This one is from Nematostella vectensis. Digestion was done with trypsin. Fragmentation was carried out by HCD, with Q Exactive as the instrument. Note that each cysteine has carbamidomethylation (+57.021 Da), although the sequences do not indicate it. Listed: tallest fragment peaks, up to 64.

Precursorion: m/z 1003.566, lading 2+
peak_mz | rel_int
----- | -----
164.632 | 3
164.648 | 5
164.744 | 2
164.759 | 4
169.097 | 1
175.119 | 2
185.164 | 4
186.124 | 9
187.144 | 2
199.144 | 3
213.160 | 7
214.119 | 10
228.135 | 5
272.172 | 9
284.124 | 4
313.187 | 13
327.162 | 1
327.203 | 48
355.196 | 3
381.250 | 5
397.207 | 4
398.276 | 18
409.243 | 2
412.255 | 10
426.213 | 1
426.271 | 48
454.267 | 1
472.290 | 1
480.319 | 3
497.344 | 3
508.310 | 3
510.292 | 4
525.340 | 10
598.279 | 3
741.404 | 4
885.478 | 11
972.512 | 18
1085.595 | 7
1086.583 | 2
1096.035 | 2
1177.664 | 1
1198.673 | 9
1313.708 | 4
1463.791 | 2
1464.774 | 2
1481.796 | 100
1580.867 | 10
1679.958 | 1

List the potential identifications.
VINVVPADLISPTSQSIPR
Match confidence: secure, 99%

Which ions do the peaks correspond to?
175.119 y1
272.172 y2
472.290 y4
885.478 y8
972.512 y9
1085.595 y10
1198.673 y11
1313.708 y12
1481.796 y14
741.404 y14²⁺
1580.867 y15
213.160 b2
327.203 b3
426.271 b4
525.340 b5
1463.791 y14-H2O
1464.774 y14-NH3
409.243 b4-NH3
508.310 b5-NH3
185.164 a2
398.276 a4
497.344 a5
169.097 int. PA
186.124 int. NV-CO
199.144 int. VV
214.119 int. NV
228.135 int. IN
284.124 int. PAD
313.187 int. NVV
397.207 int. PADL
510.292 int. PADLI

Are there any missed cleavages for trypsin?
It has none.

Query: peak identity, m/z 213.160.
The identity of the m/z 213.160 peak is b2: the first 2 residues (VI), charge 1+.

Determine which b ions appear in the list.
b2, b3, b4 and b5.